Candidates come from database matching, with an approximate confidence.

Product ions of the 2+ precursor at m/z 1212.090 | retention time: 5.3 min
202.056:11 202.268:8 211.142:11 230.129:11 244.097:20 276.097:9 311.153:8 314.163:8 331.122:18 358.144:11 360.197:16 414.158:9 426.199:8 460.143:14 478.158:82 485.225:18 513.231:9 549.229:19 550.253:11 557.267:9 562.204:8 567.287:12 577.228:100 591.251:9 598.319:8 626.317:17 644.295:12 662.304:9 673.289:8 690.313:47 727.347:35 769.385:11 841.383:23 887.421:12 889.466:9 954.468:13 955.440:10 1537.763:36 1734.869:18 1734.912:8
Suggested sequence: SDQM(ox)VLPVPC(cam)LNVINGGSHAGNK
Estimated probability: 0.90
Molecular formula: C101H167N31O34S2; Matched intensity: 65%; Cleavages seen: 8 of 22; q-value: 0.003; From protein: Enolase (ENO, Q8IJN7); Taxon: Plasmodium falciparum; Residues the ladder does not order: S1-Q3, P7-V8, P9-V13, G16-K23
Peak labels: 211.142 (int(LP)), 331.122 (b3), 360.197 (int(M(ox)VL)), 414.158 (b4-CH4SO), 460.143 (b4-H2O), 478.158 (b4), 513.231 (b5-CH4SO), 549.229 (a5), 577.228 (b5), 626.317 (b6-CH4SO), 673.289 (b6-NH3), 690.313 (b6), 727.347 (y8), 769.385 (y15^2), 841.383 (y9), 954.468 (y10), 1537.763 (y15)

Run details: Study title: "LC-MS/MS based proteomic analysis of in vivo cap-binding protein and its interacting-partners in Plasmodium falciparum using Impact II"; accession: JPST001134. The specimen is from Plasmodium falciparum 3D7. Experimental condition: strain: 3D7. Proteins were cut into peptides with trypsin. Instrument = impact II.